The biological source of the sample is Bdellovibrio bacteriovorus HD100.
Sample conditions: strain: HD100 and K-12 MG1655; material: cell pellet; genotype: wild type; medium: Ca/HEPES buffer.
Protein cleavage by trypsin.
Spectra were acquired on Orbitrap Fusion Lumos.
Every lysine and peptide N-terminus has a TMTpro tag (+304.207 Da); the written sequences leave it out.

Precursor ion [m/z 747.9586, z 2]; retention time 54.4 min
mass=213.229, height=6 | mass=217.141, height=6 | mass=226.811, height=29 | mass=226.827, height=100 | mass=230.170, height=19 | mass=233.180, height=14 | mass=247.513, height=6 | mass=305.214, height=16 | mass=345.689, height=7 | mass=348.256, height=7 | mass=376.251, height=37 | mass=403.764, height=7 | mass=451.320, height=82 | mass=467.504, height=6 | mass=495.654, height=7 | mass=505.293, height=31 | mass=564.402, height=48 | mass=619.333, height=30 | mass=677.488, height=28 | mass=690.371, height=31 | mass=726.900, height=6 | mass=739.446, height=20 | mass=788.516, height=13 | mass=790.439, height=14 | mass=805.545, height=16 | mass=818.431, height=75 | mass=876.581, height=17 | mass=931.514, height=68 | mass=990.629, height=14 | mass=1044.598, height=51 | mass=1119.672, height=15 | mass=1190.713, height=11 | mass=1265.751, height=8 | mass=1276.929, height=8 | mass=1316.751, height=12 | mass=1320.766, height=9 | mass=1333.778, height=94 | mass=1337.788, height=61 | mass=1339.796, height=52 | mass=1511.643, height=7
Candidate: AENAQLIK (almost certain, 99%)
Mods: only the fixed ones
Monoisotopic mass: 1493.9063 Da
Precursor error: -2.4 ppm
Intensity explained: 56%
Bonds covered: 7 of 7
Protein match: Cell wall-binding protein associated metalloendopeptidase (Bd0398, Q6MQR2)
Residues: 64-71
Species: Bdellovibrio bacteriovorus
Residues whose order the peaks leave open: none
Explained peaks: y1 +K (451.32); y2 +I (564.40); y3 +L (677.49); y4 +Q (805.55); y5 +A (876.58); y6 +N (990.63); y7 +E (1119.67); b1 +A (376.25); b2 +E (505.29); b3 +N (619.33); b4 +A (690.37); b5 +Q (818.43); b6 +L (931.51); b7 +I (1044.60); y4-NH3 (788.52); a1 (348.26); a5 (790.44); precursor-NH3^2 (739.45); whole tag (305.21)